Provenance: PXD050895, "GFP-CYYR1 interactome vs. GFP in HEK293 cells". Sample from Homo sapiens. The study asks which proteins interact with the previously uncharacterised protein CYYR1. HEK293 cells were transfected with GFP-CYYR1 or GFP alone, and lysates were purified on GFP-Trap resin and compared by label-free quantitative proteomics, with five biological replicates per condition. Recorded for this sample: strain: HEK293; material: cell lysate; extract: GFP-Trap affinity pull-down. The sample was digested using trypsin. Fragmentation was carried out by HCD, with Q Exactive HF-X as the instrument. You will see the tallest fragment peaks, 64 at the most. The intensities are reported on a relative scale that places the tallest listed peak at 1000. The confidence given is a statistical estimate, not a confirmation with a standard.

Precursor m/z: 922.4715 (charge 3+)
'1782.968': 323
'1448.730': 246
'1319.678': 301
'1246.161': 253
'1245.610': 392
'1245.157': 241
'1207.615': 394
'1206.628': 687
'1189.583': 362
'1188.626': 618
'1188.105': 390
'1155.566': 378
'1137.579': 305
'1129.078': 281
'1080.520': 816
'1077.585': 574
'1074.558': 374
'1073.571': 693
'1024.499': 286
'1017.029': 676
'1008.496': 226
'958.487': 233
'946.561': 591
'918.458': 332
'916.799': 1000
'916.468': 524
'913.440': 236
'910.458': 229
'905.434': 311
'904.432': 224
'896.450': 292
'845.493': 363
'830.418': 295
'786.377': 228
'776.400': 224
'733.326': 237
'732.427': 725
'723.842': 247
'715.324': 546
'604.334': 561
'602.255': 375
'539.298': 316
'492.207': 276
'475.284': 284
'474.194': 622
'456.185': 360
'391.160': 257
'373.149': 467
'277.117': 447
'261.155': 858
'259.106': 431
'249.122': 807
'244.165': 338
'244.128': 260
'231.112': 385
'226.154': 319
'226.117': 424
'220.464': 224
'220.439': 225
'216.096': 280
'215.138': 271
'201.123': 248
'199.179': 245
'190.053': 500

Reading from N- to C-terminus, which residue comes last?
Lysine (K).

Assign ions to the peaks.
[(261.155, "y2 +NK"), (475.284, "y4 +TI"), (604.334, "y5 +E"), (732.427, "y6 +K"), (845.493, "y7 +I"), (946.561, "y8 +T"), (1077.585, "y9 +M"), (539.298, "y9^2"), (1206.628, "y10 +E"), (1017.029, "y17^2"), (1073.571, "y18^2 +L"), (1188.105, "y20^2 +TQ"), (1245.157, "y21^2 +N"), (277.117, "b2 +EF"), (391.160, "b3 +N"), (492.207, "b4 +T"), (1189.583, "b10"), (723.842, "b12^2 +QE"), (244.128, "y2-NH3"), (1188.626, "y10-H2O"), (1129.078, "y19-NH3^2"), (259.106, "b2-H2O"), (373.149, "b3-H2O"), (474.194, "b4-H2O"), (602.255, "b5-H2O"), (786.377, "b7-H2O"), (715.324, "b12-NH3^2"), (1008.496, "b17-H2O^2"), (249.122, "a2"), (916.468, "prec-H2O^3"), (916.799, "prec-NH3^3"), (215.138, "internal-TI"), (216.096, "internal-NT")]

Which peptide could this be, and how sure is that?
EFNTQLAQKEQELEMTIKETINK
Reliability: 0.99
Could also be: none close

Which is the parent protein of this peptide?
Golgin subfamily A member 4 (GOLGA4, Q13439), residues 2000 to 2022.

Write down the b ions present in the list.
b2, b3, b4, b10 and b12.

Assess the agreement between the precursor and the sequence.
m/z (calc) = 922.4724; error = -1.0 ppm.

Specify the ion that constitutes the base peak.
At m/z 916.799: prec-NH3^3, corresponding to the whole peptide after loss of ammonia.